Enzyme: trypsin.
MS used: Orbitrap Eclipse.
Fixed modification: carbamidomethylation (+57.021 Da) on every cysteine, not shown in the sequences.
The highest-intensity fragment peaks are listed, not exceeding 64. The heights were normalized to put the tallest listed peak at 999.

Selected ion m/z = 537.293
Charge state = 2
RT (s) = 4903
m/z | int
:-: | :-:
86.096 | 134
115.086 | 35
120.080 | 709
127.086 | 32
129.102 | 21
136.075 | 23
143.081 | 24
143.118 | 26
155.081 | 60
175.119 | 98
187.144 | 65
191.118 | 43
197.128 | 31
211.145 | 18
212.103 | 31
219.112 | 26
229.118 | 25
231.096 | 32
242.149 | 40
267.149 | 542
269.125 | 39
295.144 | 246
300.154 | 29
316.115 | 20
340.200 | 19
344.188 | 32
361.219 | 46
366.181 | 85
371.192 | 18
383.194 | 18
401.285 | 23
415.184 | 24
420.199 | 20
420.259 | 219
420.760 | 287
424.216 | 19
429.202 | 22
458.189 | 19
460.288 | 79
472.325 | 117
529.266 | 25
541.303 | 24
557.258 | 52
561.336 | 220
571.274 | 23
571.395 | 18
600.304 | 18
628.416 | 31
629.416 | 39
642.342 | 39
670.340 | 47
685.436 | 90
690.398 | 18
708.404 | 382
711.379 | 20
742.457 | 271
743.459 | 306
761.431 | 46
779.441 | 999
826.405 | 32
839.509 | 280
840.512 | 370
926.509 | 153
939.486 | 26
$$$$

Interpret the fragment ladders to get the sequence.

Given a precursor m/z of 537.293 and a charge of 2+, the neutral mass equals 1072.571 Da.

The y ladder begins at 19.018 (water plus a proton) and is read from the C-terminus:
y1 175.119: +156.101 = R
y3 361.219: +186.100 = perhaps S + V (order unknown)
y4 460.288: +99.069 = V
y5 561.336: +101.048 = T
y6 708.404: +147.068 = F
y7 779.441: +71.037 = A
y8 926.509: +147.068 = F
Going from the last y ion to the whole peptide (MH+): 147.07 = F

b series (read from the N-terminus; start 1.007, a proton):
b2 295.144: +294.137 = a gap consistent with F + F
b3 366.181: +71.037 = A

So far the sequence reads FFAFTV[186.100 Da]R, with masses in place of the unread parts.

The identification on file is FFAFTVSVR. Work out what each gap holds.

186.100 Da is SV, whose residues add up to 186.100.
Whole peptide: calculated 1072.571 Da, measured 1072.571.

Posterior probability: 99%
Peak identities: 175.119 [y1]; 361.219 [y3]; 460.288 [y4]; 561.336 [y5]; 708.404 [y6]; 779.441 [y7]; 926.509 [y8]; 295.144 [b2]; 366.181 [b3]; 690.398 [y6-H2O]; 761.431 [y7-H2O]; 267.149 [a2]; 191.118 [FA-CO internal]; 219.112 [FA internal]; 120.080 [immonium F]